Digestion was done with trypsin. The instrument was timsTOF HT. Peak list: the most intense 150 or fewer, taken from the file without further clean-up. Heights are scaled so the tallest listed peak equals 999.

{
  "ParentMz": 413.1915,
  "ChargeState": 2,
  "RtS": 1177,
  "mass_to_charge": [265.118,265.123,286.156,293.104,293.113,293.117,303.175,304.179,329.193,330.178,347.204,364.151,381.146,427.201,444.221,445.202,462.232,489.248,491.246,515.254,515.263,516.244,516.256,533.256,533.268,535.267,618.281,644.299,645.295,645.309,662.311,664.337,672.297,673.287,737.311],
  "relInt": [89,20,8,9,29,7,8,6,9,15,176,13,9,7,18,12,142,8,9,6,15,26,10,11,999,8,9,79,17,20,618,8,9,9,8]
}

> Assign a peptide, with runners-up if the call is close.
YEADTAR
Assignment confidence: very strong, 99%

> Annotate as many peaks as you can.
265.118 (a2) | 293.113 (b2) | 329.193 (y3-H2O) | 330.178 (y3-NH3) | 347.204 (y3) | 364.151 (b3) | 444.221 (y4-H2O) | 445.202 (y4-NH3) | 462.232 (y4) | 515.263 (y5-H2O) | 516.244 (y5-NH3) | 533.268 (y5) | 644.299 (y6-H2O) | 662.311 (y6)

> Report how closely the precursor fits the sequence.
m/z (calc) = 413.1905; error = +2.4 ppm.